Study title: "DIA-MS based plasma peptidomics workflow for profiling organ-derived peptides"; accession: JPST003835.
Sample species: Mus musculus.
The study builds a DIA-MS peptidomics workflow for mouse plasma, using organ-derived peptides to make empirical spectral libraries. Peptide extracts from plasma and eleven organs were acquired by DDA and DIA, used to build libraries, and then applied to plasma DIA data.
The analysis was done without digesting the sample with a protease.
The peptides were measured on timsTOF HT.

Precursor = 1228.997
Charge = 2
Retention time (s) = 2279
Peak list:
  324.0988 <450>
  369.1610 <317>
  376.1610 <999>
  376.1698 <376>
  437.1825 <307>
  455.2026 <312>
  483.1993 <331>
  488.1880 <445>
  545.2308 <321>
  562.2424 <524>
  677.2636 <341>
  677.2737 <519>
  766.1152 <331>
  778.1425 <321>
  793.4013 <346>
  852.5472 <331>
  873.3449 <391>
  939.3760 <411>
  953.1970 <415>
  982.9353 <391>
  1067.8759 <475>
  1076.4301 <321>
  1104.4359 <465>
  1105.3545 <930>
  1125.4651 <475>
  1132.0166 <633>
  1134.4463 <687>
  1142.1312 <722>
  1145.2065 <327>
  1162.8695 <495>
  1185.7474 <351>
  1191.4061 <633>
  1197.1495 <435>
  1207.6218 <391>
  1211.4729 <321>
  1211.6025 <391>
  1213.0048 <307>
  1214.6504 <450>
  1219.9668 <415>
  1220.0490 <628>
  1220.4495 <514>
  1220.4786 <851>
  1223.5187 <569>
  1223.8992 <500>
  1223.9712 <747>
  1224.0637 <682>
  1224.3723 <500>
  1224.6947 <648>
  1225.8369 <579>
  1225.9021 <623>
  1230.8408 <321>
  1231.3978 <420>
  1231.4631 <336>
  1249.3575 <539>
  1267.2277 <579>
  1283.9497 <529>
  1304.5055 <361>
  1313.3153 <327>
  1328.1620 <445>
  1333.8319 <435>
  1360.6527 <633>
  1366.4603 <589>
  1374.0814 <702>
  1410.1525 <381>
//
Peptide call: GFYNSDGYGGNYNSQGVDWWGN [0.60]; else something else [0.40]
Precursor neutral mass: 2455.979 Da
What each peak is:
376.1610	y3
562.2424	y4
677.2636	y5
1219.9668	parent-H2O^2+
1220.4786	parent-NH3^2+